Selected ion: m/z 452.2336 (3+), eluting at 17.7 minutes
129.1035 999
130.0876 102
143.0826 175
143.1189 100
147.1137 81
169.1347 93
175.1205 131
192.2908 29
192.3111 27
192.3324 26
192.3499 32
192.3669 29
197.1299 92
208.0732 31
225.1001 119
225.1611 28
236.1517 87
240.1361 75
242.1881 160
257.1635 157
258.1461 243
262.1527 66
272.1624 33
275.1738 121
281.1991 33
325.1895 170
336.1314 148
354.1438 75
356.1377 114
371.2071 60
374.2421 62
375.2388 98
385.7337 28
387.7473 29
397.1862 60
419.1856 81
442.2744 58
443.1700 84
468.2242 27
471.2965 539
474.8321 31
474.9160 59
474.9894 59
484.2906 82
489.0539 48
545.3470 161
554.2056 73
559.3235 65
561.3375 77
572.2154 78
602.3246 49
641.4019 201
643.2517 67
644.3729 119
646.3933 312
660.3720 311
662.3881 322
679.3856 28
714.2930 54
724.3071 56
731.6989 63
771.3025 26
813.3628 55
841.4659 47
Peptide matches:
* AAESHW(diox)GLPVQK | probable
Chemical formula: C60H91N17O19
Calculated monoisotopic mass: 1353.6677 Da
Error: +8.3 ppm
Share of listed intensity explained: 47%
Backbone bonds with an ion: 6 of 11
Protein: Protein SLX4IP (SLX4IP, Q5VYV7)
Residues: 228-239
Order taken from the database: E3-W6, G7-L8
Identified fragments: 129.1035 -> y1-H2O, 471.2965 -> y4, 258.1461 -> y2-NH3, 641.4019 -> y6, 143.0826 -> b2, 325.1895 -> int PVQ, 257.1635 -> y2-H2O, 336.1314 -> int ESH-H2O, 275.1738 -> y2, 130.0876 -> y1-NH3, 236.1517 -> y4^2+, 443.1700 -> int SHW(diox), 147.1137 -> y1, 572.2154 -> int ESHW(diox), 354.1438 -> int ESH, 374.2421 -> y3, 714.2930 -> b6

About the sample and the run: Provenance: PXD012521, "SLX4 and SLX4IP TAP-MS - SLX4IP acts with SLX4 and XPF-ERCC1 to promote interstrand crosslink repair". Source species: Homo sapiens. Sample details: strain: HEK293T; material: cells; genotype: stable expression of C-terminal SFB-tagged SLX4IP; treatment: mitomycin C; dose: 100 ng/ml; time: 24 h; extract: tandem affinity purification (streptavidin and S-protein beads). Proteins were digested with trypsin. Instrument and fragmentation method: Q Exactive, HCD.